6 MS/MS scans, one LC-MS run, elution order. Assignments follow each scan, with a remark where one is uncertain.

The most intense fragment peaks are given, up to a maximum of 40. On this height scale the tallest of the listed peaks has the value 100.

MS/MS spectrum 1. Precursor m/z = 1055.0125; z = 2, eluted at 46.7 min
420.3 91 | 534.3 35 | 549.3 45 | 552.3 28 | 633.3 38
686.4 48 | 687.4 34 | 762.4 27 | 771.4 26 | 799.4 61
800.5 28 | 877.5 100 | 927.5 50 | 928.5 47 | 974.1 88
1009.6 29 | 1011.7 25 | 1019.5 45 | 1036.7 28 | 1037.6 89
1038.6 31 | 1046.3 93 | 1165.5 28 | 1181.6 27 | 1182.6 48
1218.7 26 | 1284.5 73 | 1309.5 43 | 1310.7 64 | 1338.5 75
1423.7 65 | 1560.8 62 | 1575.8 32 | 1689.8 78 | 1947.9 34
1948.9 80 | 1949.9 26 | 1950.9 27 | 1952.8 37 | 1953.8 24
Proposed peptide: (+304.21)-DEHLQQYQ(+0.98)EVC(+57.02)AQR
Estimated probability: 80%
Matched peaks:
420.3 → b1
534.3 → y4
549.3 → b2
633.3 → y5
686.4 → b3
762.4 → y6
771.4 → a4
799.4 → b4
800.5 → b4+i
927.5 → b5
1037.6 → b6-H2O
1038.6 → b6-H2O+i
1046.3 → precursor-H2O²⁺
1165.5 → y9-NH3
1182.6 → y9
1218.7 → b7
1310.7 → y10
1423.7 → y11
1560.8 → y12
1575.8 → b10
1689.8 → y13

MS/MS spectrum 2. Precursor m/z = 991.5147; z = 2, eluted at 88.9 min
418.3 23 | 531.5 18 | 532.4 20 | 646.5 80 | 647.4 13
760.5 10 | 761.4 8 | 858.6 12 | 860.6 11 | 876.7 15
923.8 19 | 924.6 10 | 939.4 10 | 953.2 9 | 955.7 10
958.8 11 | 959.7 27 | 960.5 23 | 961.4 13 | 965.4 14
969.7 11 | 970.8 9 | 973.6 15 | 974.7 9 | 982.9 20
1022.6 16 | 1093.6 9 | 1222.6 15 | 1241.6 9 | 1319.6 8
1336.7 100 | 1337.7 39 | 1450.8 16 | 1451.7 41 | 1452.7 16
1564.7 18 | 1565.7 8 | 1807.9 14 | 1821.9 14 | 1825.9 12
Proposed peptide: (+304.21)-LLN(+0.98)NYVAQNDIEDR
Estimated probability: 98%
Molecular formula: C79[13C]7H137N21[15N]2O30
Theoretical neutral mass: 1981.0077 Da
Error: +3.6 ppm
Bond coverage: 11 of 13
Protein match: Inter-alpha-trypsin inhibitor heavy chain 5 (Itih5, M0RAR2)
Matched peaks:
418.3 → b1
531.5 → b2
532.4 → y4
646.5 → b3
647.4 → y5
760.5 → b4
761.4 → y6
923.8 → b5
960.5 → y8
961.4 → y8+i
982.9 → precursor-H2O²⁺
1022.6 → b6
1093.6 → b7
1222.6 → y10
1319.6 → y11-NH3
1336.7 → y11
1337.7 → y11+i
1450.8 → b10
1451.7 → y12
1452.7 → y12+i
1564.7 → y13
1565.7 → y13+i
1807.9 → b13

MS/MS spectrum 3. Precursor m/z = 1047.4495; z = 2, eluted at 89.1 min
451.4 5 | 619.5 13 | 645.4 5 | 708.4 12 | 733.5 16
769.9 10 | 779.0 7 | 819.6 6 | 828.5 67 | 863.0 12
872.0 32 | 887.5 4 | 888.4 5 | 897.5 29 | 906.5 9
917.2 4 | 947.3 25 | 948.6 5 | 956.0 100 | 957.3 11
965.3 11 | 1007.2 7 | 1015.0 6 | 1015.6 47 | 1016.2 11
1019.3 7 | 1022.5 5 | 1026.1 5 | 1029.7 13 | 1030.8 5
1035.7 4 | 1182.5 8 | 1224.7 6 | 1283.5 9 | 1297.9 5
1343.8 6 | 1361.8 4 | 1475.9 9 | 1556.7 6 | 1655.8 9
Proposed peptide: (+304.21)-EC(+57.02)NPC(+57.02)GC(+57.02)TGSEVSSVF
Estimated probability: 90%
Molecular formula: C78[13C]7H133N21[15N]2O32S3
Theoretical neutral mass: 2092.8825 Da
Error: +0.9 ppm
Bond coverage: 7 of 15
Matched peaks:
708.4 → b3
947.3 → b5-H2O
948.6 → b5-NH3
965.3 → b5
1022.5 → b6
1182.5 → b7
1283.5 → b8
1556.7 → b11
1655.8 → b12

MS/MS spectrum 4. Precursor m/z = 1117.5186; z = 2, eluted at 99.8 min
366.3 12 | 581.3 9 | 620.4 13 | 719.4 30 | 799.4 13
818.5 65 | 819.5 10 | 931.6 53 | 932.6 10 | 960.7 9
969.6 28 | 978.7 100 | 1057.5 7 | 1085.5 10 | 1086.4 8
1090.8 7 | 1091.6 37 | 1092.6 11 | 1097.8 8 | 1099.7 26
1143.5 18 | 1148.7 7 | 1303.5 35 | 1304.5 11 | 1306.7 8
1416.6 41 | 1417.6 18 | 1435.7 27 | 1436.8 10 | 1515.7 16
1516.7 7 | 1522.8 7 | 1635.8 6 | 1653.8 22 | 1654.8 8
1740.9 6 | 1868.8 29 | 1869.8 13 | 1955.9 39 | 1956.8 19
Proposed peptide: (+304.21)-DAEVVLC(+57.02)GGTESMSQSPY
Estimated probability: 99%
Molecular formula: C87[13C]7H149N21[15N]2O35S2
Theoretical neutral mass: 2233.0203 Da
Error: +1.0 ppm
Bond coverage: 13 of 17
Protein match: 3-ketoacyl-CoA thiolase, mitochondrial (Acaa2, P13437)
Matched peaks:
366.3 → y3
581.3 → y5
620.4 → b3
719.4 → b4
799.4 → y7
818.5 → b5
819.5 → b5+i
931.6 → b6
932.6 → b6+i
1091.6 → b7
1092.6 → b7+i
1143.5 → y11
1148.7 → b8
1303.5 → y12
1304.5 → y12+i
1306.7 → b10
1416.6 → y13
1417.6 → y13+i
1435.7 → b11
1436.8 → b11+i
1515.7 → y14
1516.7 → y14+i
1522.8 → b12
1635.8 → b13-H2O
1653.8 → b13
1654.8 → b13+i
1740.9 → b14
1868.8 → b15
1869.8 → b15+i
1955.9 → b16
1956.8 → b16+i

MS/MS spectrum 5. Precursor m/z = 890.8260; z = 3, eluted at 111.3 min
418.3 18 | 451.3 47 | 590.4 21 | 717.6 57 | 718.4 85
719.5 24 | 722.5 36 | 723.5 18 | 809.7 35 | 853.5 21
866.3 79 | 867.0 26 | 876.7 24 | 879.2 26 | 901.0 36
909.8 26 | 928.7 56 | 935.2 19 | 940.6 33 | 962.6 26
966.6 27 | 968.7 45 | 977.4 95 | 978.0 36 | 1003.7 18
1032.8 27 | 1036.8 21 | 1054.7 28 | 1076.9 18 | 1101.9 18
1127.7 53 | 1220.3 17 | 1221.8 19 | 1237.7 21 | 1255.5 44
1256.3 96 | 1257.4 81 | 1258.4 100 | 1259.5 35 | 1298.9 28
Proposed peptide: (+304.21)-LTAQPAPSPEDLALSMGTIK(+304.21) and a sodium ion in place of a proton (+21.982 Da), position not fixed by the fragments
Estimated probability: 90%
Matched peaks:
418.3 → b1
451.3 → y1
590.4 → b3
717.6 → b11²⁺
718.4 → b4
719.5 → b4+i
722.5 → y4
723.5 → y4+i
809.7 → b13²⁺
853.5 → y5
866.3 → b14²⁺
909.8 → b15²⁺
928.7 → y15²⁺
940.6 → y6
977.4 → y16²⁺
1003.7 → b17²⁺
1076.9 → y18²⁺
1237.7 → y9

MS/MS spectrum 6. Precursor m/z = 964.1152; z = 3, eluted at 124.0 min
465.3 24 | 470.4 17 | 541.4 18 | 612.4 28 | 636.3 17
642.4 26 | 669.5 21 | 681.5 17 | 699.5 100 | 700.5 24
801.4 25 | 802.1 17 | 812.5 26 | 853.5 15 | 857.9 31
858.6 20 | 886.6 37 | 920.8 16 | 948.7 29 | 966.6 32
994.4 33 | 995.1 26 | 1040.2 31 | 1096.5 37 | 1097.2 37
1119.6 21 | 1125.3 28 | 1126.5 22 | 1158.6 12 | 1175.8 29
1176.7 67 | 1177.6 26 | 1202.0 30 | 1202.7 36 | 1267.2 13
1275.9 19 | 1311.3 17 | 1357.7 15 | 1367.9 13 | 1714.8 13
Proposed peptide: (+304.21)-C(+57.02)FGPSIC(+57.02)C(+57.02)ADELGC(+57.02)FLGTAE(-18.01)ALR
Estimated probability: 65%
Not ruled out: (+304.21)-C(+57.02)FGPSIC(+57.02)C(+57.02)ADELGC(+57.02)FLGT(-18.01)AEALR (confidence 10%)
Too few site-determining ions to place the modification firmly.
Matched peaks, assuming the first:
465.3 → b1
470.4 → y4
541.4 → y5
612.4 → b2
642.4 → y6
669.5 → b3
681.5 → y7-H2O
699.5 → y7
700.5 → y7+i
801.4 → b11²⁺
812.5 → y8
853.5 → b5
857.9 → b12²⁺
886.6 → b13²⁺
948.7 → b6-H2O
966.6 → b6 or b14²⁺
1040.2 → b15²⁺
1096.5 → b16²⁺
1119.6 → y10
1125.3 → b17²⁺
1158.6 → y11-H2O
1175.8 → b18²⁺
1176.7 → y11
1177.6 → y11+i
1202.0 → b19-H2O²⁺
1357.7 → b9
1714.8 → b12

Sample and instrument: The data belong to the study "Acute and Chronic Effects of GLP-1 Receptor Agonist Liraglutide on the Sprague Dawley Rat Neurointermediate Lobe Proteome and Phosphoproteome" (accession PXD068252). Sample from Rattus norvegicus. Study of how the GLP-1 receptor agonist liraglutide changes the proteome and phosphoproteome of the rat neurointermediate lobe of the pituitary. Male and female rats received liraglutide or saline vehicle, either once (4 h) or daily for 14 days. Samples were TMT-labelled, pooled and fractionated. Trypsin digestion, TMTpro 16-plex labelling, high pH reversed-phase fractionation (20 fractions), optional TiO2/FeNTA phosphopeptide enrichment, nano-LC-MS/MS on Orbitrap Fusion Lumos. Conditions of this sample: material: neurointermediate lobe of pituitary; strain: Sprague Dawley; fraction: 12. Cleaved with trypsin. Precursors were fragmented using CID; instrument: Orbitrap Fusion Lumos. Fragment m/z values are accurate only to about 0.5.